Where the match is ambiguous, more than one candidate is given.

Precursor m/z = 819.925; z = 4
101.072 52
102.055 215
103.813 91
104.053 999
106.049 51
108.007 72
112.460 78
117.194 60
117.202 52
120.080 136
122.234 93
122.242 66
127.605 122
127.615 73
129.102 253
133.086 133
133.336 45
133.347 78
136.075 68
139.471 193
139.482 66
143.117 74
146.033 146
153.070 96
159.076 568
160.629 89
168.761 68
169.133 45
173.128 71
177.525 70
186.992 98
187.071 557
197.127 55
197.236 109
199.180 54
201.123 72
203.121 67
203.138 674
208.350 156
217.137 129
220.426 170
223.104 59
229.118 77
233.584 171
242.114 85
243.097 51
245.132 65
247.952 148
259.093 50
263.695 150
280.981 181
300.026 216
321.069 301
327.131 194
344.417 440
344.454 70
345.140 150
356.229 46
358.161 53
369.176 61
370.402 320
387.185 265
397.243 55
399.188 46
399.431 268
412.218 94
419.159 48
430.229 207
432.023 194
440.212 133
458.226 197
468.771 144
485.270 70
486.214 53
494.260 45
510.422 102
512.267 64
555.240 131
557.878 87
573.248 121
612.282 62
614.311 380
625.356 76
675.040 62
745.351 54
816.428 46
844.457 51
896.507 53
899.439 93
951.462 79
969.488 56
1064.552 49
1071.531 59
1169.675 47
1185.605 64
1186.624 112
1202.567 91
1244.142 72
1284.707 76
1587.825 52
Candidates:
1. DATGIDPVSLIAFDKVVMTADAVKQVEEMLA - toss-up, 60%
Precursor neutral mass: 3275.671 Da
Annotated peaks:
101.072,imm Q
102.055,imm E
104.053,imm M
120.080,imm F
159.076,a2
187.071,b2
203.138,y2
327.131,b4-H2O
345.140,b4
356.229,int VKQ
358.161,int VEE
387.185,int TGID
397.243,int PVSL
399.188,int DPVS
419.159,int MTAD
430.229,a5
440.212,b5-H2O
458.226,b5
485.270,int KQVE
555.240,b6-H2O
573.248,b6
969.488,b10
1064.552,b11-H2O
1071.531,b21-H2O++

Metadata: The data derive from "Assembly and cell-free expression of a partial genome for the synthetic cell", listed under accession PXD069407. Proteins were cut into peptides with trypsin. Source instrument: Q Exactive.